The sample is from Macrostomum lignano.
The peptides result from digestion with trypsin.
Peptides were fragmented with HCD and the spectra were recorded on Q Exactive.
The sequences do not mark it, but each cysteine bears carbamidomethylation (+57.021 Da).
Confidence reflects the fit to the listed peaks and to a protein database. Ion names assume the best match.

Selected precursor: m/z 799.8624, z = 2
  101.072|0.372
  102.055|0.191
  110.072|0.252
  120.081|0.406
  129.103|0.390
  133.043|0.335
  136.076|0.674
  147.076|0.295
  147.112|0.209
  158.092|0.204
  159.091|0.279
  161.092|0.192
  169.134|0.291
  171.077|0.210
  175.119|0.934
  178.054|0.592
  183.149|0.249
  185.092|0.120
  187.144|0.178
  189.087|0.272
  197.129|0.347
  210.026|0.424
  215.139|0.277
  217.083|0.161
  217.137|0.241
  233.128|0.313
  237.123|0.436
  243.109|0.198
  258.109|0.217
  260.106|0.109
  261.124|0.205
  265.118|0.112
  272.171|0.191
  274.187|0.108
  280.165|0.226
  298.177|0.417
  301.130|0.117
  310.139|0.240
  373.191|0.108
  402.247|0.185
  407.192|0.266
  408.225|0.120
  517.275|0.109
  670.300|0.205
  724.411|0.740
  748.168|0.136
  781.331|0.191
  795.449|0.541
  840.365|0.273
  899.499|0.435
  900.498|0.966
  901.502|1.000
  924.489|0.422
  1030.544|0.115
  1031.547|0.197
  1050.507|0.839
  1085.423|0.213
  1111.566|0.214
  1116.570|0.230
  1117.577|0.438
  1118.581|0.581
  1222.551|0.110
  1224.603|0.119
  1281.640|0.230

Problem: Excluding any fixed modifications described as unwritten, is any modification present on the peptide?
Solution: No, nothing to report.

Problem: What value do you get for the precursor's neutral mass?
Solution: 1597.710 Da, found by subtracting 1.00728 from the m/z and multiplying the difference by 2.

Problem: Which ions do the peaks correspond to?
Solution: {"133.043": "imm C(cam)", "136.076": "imm Y", "158.092": "y1-NH3", "161.092": "a2", "171.077": "b2-H2O", "175.119": "y1", "189.087": "b2", "258.109": "b3-H2O", "402.247": "y3", "517.275": "y4", "840.365": "y6", "1050.507": "y8", "1222.551": "y10"}

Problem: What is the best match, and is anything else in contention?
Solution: TSSTGDPLCYDLNR
P(correct): 99%
Looks chimeric with: IMQNWEAPAGGVAPR (2+, m/z 798.90): y2 272.171, b3 373.191, y8 724.411, y9 795.449, y10 924.489